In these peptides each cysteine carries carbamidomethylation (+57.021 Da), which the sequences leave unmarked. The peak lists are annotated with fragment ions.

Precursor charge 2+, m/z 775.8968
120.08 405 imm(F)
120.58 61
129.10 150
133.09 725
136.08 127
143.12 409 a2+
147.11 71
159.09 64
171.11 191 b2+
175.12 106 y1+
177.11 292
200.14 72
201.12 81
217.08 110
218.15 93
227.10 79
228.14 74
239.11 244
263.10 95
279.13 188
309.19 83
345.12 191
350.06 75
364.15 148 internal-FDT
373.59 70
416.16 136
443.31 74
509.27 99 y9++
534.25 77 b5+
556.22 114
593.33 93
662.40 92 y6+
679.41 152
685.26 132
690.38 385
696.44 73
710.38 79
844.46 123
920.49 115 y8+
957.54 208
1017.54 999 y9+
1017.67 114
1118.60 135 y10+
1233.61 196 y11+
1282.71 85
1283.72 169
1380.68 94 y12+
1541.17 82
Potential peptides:
1. AVFDTPEEAFGVLR: 0.99
Molecular formula: C71H107N17O22
Theoretical neutral mass: 1549.7777 Da
Error: +0.9 ppm
Cleavages seen: 7 of 13
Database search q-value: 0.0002
Protein match: TELO2-interacting protein 1 homolog (TTI1, O43156)
Protein positions: 2-15
Stretches of unproven order: A1-V2, A9-L13

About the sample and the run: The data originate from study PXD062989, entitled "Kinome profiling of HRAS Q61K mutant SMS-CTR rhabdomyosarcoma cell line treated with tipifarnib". Organism(s): Homo sapiens. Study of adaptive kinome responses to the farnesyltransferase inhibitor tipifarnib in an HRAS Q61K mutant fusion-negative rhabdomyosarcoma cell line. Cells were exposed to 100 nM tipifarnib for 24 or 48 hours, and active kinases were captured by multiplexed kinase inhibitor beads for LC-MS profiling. Sample conditions: strain: SMS-CTR; material: rhabdomyosarcoma cell line; genotype: HRAS Q61K mutant; extract: multiplexed kinase inhibitor bead enrichment. Peptides were produced with trypsin as the protease. Spectra from Q Exactive HF, fragmentation method HCD.